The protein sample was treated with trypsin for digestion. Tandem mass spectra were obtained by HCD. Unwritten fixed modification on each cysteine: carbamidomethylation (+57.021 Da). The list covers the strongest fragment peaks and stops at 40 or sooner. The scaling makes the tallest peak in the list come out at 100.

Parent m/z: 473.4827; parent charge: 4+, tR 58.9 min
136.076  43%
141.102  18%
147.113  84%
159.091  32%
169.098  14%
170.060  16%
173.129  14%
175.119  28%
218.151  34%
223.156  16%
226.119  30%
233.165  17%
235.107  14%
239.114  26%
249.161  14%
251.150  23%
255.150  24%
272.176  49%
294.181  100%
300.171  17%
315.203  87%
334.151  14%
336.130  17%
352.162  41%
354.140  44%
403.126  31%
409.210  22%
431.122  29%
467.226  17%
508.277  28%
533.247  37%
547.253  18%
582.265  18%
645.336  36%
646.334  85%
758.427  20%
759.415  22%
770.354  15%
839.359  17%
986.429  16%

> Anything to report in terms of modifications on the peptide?
Modifications to report: none.

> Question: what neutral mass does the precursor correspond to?
Neutral mass: 1889.902 Da; formula: (m/z − 1.00728) × 4.

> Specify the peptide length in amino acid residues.
15 amino acid residues.

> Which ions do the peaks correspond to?
147.113 y1 +K
294.181 y2 +F
409.210 y3 +D
508.277 y4 +V
645.336 y5 +H
758.427 y6 +L
986.429 b8
533.247 b13+++
582.265 b14+++ +F
235.107 a2
336.130 int DTH-H2O
352.162 int HVD
354.140 int DTH
467.226 int DTHI

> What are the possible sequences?
FDTHIDEQFLHVDFK
How sure: secure

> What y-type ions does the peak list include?
y1, y2, y3, y4, y5 and y6.

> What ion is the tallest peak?
The ion y2 gives the peak at m/z 294.181; it corresponds to the last 2 residues (FK), charge 1+.

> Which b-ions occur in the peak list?
b8, b13 and b14.